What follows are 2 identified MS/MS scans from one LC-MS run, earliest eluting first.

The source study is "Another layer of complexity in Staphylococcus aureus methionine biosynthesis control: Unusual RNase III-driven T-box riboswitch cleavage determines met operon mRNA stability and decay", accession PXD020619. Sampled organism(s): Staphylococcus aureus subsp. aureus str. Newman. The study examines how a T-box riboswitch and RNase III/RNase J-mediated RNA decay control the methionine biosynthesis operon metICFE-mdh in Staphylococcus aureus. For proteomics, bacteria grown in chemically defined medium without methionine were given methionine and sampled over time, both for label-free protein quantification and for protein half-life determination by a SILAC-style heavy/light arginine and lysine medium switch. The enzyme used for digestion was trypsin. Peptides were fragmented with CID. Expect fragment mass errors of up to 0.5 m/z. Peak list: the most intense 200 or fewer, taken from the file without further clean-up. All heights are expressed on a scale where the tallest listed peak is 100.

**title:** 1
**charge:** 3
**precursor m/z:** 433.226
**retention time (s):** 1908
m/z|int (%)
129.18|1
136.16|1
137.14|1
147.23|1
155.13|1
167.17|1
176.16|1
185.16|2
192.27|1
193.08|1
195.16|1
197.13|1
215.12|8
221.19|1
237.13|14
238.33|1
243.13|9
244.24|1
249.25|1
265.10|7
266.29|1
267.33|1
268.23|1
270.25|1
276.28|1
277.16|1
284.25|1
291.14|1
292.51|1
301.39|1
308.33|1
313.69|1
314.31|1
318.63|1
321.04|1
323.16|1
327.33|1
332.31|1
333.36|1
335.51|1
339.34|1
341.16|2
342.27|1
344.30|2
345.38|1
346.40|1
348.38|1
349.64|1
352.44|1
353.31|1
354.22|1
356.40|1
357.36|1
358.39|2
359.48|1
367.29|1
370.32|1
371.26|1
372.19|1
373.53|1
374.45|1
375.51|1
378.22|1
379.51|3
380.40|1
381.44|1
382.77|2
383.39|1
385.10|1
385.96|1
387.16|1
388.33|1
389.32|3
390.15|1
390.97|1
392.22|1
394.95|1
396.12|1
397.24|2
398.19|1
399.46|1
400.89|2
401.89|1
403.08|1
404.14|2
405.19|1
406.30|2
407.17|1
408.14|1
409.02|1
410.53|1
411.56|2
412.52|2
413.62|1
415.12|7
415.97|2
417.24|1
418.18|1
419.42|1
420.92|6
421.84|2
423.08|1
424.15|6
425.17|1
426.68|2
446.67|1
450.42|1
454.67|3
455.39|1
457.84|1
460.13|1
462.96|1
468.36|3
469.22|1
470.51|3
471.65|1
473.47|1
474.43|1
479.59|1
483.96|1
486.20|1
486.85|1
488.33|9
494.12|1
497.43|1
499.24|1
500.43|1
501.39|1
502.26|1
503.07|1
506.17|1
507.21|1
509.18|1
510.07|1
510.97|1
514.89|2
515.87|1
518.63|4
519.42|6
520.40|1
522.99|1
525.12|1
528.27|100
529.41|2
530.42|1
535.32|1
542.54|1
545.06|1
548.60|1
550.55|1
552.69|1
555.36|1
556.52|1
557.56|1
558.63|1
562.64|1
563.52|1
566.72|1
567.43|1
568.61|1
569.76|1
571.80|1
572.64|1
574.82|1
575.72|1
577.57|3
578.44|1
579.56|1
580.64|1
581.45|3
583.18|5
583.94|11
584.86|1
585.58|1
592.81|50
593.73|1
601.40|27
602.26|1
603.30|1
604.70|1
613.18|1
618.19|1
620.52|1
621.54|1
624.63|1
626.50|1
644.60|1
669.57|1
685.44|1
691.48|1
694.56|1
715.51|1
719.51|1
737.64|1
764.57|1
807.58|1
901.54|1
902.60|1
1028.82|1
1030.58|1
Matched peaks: 215.12: a2, 237.13: b4-H2O 2+, 243.13: b2, 454.67: y8 2+, 514.89: b9 2+, 519.42: y9-H2O 2+, 528.27: y9 2+, 583.94: y10-H2O 2+, 592.81: y10 2+
Candidate: IEFTGNK[Label:13C(6)15N(2)]ETDK[Label:13C(6)15N(2)]
Est. probability: 99%
Alternative assignments: -
Elemental formula: C43[13C]12H88N10[15N]4O21
Theoretical neutral mass: 1296.6532 Da

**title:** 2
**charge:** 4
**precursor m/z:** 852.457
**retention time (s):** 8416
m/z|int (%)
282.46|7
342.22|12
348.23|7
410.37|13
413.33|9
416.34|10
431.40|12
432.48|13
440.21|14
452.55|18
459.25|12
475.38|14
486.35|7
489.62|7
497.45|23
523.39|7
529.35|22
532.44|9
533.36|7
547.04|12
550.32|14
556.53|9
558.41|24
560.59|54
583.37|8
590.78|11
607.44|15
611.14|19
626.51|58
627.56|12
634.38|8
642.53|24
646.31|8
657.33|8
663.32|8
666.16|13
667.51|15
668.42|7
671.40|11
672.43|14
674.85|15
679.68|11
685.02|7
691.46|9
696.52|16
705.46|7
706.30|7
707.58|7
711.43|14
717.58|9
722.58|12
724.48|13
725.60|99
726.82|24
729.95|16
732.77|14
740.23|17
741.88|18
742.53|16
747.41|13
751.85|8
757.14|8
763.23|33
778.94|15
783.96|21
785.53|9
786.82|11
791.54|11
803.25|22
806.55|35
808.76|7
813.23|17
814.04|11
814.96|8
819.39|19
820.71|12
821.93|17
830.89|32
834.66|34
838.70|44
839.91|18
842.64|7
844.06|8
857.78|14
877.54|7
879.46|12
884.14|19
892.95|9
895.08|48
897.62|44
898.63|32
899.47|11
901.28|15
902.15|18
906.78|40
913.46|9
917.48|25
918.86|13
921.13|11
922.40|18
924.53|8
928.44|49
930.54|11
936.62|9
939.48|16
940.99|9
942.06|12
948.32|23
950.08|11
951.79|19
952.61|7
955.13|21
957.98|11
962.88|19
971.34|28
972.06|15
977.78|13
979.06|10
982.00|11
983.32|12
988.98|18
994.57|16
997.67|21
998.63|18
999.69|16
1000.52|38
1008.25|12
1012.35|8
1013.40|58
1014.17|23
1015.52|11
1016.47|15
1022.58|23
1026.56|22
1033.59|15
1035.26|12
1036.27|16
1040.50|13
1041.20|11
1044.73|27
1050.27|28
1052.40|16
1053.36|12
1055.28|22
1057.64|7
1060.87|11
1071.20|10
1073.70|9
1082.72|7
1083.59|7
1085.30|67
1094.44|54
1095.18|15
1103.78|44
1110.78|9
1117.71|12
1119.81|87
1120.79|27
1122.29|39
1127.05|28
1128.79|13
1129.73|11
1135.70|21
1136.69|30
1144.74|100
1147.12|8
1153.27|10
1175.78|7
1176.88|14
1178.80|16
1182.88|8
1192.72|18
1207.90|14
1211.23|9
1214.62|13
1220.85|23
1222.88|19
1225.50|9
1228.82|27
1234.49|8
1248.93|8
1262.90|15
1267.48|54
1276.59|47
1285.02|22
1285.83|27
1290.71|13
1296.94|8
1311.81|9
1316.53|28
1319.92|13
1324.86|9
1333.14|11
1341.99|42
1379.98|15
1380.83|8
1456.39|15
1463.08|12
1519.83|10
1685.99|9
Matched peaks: 410.37: y4, 497.45: y5, 560.59: y11 2+, 626.51: y6, 627.56: y6 iso1, 705.46: b12 2+, 707.58: y7-H2O, 725.60: y7, 830.89: y23 3+, 838.70: y8, 901.28: b15 2+, 906.78: y25 3+, 951.79: y9, 952.61: y9 iso1, 1044.73: b18 2+, 1094.44: b19 2+, 1119.81: y11, 1120.79: y11 iso1, 1144.74: b20 2+, 1220.85: y12, 1228.82: b22 2+, 1319.92: y13, 1341.99: b24 2+, 1685.99: b14
Candidate: EYAIVNLDQLNK[Label:13C(6)15N(2)]FEDGTEVTPALLVESGVVK[Label:13C(6)15N(2)]
Est. probability: 99%
Alternative assignments: -
Elemental formula: C140[13C]12H244N32[15N]4O51
Theoretical neutral mass: 3405.7890 Da